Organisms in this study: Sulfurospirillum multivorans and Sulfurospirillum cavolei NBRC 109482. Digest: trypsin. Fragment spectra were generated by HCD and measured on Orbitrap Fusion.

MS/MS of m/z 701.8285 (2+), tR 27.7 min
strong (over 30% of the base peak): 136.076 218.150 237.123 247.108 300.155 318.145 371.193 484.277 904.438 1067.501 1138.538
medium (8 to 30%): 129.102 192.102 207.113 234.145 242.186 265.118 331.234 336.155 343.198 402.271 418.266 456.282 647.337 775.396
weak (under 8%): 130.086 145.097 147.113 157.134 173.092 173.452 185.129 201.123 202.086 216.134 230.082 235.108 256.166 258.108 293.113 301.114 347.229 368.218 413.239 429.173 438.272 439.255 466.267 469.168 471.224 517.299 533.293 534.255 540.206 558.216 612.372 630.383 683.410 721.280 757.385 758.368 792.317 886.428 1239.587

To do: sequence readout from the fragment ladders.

The neutral mass calculated from the precursor m/z 701.8285 and charge 2+ is 1401.642 Da.

In the y series, reading runs from the C-terminus and begins at water plus a proton (19.018):
y1 147.113: +128.095 = K
y2 234.145: +87.032 = S
y3 347.229: +113.084 = L/I
y4 418.266: +71.037 = A
y5 533.293: +115.027 = D
y6 647.337: +114.044 = N
y7 775.396: +128.059 = Q
y8 904.438: +129.042 = E
y9 1067.501: +163.063 = Y
y10 1138.538: +71.037 = A
y11 1239.587: +101.049 = T
The whole peptide (MH+) lies 163.06 above the last y ion, matching Y

Reading from the N-terminal end, the b series starts at a proton (1.007):
b2 265.118: +264.111 = a gap (could be T + Y, in either order)
b3 336.155: +71.037 = A

Peptide matched to the spectrum: YTAYEQNDAISK, computed mass 1401.641 Da. Caveat: nothing in these steps tells L from I.

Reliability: firm, 99%
Assigned peaks:
y1-H2O 129.102
y1-NH3 130.086
imm. Y 136.076
int. TA-CO 145.097
y1 147.113
int. AI-CO 157.134
int. TA 173.092
int. AI 185.129
int. IS 201.123
int. AY-CO 207.113
y2-H2O 216.134
y2 234.145
int. AY 235.108
a2 237.123
b2-H2O 247.108
int. EQ 258.108
b2 265.118
int. YE 293.113
int. DAI 300.155
int. NDA 301.114
b3-H2O 318.145
b3 336.155
y3 347.229
y4 418.266
int. QNDA 429.173
y5 533.293
y9(2+) 534.255
y6 647.337
y7-H2O 757.385
y7-NH3 758.368
y7 775.396
y8-H2O 886.428
y8 904.438
y9 1067.501
y10 1138.538
y11 1239.587